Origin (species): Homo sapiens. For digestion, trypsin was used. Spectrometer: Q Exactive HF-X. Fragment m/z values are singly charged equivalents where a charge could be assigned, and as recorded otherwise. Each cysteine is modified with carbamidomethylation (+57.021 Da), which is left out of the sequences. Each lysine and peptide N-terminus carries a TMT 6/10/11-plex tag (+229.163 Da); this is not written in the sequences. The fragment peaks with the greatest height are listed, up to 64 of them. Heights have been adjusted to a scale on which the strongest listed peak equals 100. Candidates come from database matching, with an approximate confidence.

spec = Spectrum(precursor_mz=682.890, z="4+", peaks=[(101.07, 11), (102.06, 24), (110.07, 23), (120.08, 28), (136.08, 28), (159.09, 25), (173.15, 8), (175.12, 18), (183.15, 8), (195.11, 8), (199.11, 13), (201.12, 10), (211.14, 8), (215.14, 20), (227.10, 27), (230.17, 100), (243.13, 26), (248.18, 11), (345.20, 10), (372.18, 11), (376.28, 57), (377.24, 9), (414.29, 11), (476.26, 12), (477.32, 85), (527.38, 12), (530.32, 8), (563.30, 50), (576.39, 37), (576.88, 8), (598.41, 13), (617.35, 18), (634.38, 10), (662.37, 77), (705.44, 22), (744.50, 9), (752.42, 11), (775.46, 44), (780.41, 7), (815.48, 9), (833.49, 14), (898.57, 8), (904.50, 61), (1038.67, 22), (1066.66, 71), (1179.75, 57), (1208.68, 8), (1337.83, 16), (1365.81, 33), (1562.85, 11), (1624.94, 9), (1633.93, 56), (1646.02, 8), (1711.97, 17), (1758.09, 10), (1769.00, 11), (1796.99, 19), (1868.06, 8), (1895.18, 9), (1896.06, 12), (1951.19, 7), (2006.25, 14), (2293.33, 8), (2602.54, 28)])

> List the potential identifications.
FGEVLEISGKDYVQEVTK
Assignment confidence: 0.99
Other possibilities: n/a

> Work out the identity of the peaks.
y1 (376.28), y2 (477.32), y3 (576.39), y4 (705.44), y5 (833.49), y10 (1624.94), y11 (1711.97), b1 (377.24), b3 (563.30), b4 (662.37), b5 (775.46), b6 (904.50), b11 (1633.93), b12 (1796.99), b13 (1896.06), y5-H2O (815.48), a4 (634.38), a12 (1769.00), a13 (1868.06), int IS (201.12), int LE-CO (215.14), int LE (243.13), int GKD (530.32), int SGKD (617.35), Imm-Q (101.07), Imm-E (102.06), Imm-F (120.08), Imm-Y (136.08), tag ion (230.17)